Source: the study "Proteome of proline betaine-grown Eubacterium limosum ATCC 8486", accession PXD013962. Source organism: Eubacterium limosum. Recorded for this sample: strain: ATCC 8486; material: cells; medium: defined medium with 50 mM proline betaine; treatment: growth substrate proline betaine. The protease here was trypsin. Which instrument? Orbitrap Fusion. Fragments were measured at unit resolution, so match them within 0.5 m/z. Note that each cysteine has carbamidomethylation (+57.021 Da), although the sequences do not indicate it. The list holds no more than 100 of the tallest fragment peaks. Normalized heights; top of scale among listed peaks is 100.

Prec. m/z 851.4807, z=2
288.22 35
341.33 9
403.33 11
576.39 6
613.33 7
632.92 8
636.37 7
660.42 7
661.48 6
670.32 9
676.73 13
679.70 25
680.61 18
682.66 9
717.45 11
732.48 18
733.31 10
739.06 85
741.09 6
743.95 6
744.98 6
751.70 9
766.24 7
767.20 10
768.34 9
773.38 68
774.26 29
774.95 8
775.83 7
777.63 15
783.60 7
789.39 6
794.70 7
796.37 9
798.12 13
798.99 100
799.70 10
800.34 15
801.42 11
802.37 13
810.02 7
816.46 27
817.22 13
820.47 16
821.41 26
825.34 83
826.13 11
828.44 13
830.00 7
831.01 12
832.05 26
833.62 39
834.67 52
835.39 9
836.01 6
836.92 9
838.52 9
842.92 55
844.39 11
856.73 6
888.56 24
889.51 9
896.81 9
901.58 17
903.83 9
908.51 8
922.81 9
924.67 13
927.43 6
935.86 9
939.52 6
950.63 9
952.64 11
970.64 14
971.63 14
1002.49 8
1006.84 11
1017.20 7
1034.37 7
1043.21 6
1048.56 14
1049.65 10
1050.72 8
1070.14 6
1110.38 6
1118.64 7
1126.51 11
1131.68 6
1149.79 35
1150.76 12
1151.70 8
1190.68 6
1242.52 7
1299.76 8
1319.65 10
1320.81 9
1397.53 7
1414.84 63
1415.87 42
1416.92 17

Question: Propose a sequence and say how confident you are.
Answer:
1. VAVLGLTFKPGTDDLR, 99%

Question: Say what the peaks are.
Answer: y(2) 288.22, y(3) 403.33, y(7) 773.38, y(8) 901.58, y(9) 1048.56, y(10) 1149.79, y(12) 1319.65, y(12) 2+ 660.42, b(13) 1299.76, b(14) 1414.84, y(10)-H2O 1131.68, b(7)-H2O 636.37, b(8)-H2O 783.60, precursor-H2O 2+ 842.92, y(7) iso1 774.26, y(9) iso1 1049.65, y(10) iso1 1150.76, y(12) iso1 1320.81, b(14) iso1 1415.87